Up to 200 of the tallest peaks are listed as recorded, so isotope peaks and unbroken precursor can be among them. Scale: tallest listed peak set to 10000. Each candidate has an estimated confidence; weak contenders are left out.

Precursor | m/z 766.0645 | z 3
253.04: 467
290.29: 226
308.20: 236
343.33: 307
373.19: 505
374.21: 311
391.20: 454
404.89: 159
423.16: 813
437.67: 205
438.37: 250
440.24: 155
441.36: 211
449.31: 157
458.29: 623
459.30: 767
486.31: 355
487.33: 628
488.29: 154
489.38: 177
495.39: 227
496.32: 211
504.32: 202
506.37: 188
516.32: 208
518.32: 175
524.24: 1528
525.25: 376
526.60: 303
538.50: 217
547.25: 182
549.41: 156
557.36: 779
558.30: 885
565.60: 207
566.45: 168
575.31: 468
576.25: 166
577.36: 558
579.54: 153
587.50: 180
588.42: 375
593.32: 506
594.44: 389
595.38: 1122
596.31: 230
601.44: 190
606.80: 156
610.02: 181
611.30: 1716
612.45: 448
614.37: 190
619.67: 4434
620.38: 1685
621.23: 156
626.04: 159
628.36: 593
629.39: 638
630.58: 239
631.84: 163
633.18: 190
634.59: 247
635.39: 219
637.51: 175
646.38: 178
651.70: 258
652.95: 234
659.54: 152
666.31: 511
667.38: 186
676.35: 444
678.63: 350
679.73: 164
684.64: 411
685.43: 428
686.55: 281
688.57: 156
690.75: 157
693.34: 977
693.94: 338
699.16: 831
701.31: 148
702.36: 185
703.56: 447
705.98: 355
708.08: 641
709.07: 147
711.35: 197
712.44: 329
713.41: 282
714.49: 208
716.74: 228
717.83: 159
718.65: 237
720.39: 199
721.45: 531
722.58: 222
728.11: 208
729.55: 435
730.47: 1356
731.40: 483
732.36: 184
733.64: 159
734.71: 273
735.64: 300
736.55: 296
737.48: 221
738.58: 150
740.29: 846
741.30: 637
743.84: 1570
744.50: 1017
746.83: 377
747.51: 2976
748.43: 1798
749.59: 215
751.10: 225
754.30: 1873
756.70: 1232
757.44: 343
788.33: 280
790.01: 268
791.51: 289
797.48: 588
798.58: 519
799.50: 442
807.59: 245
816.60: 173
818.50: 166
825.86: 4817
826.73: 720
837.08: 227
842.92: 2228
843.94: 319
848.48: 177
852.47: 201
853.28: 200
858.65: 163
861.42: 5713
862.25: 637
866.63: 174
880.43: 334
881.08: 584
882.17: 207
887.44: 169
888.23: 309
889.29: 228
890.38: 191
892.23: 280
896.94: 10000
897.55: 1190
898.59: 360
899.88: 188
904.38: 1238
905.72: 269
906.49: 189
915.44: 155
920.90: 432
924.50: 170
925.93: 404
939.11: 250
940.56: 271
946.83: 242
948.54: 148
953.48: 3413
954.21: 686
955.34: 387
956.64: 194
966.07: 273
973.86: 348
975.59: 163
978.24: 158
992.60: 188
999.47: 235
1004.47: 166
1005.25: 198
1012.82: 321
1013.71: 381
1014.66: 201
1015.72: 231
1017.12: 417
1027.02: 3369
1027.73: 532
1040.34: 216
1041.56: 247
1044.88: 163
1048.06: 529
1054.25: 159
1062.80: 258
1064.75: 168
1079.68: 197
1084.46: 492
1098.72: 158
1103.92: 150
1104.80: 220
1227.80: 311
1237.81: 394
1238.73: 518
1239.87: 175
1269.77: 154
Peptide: QDFIAAGLNEGEANK(+8)YEAIVK(+8) [very high]
Chemical formula: C89[13C]12H158N22[15N]4O34
Calculated mass: 2295.1718 Da
Error: -0.0 ppm
Intensity explained: 33%
Bonds covered: 8 of 20
Protein match: Type VII secretion system accessory factor EsaA (esaA, P0C049)
Species: Staphylococcus aureus
Observed mass: 2295.172 Da
Residues whose order the peaks leave open: Q1-D2, G7-E10, G11-K15, Y16-E17, A18-K21
Peak assignments: 896.94 y17++, 861.42 y16++, 825.86 y15++, 619.67 y11++, 953.48 y18++, 1027.02 y19++, 730.47 y6, 558.30 b5-NH3, 731.40 y6 isotope, 575.31 b5, 391.20 b3, 438.37 y4, 504.32 b4, 576.25 b5 isotope

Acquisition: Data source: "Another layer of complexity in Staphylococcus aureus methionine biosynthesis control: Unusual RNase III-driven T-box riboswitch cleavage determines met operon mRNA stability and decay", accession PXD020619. The sample was prepared from Staphylococcus aureus subsp. aureus str. Newman. The sample was digested using trypsin. MS2 fragmentation method: CID. The fragment scans are low resolution (about ±0.5 m/z).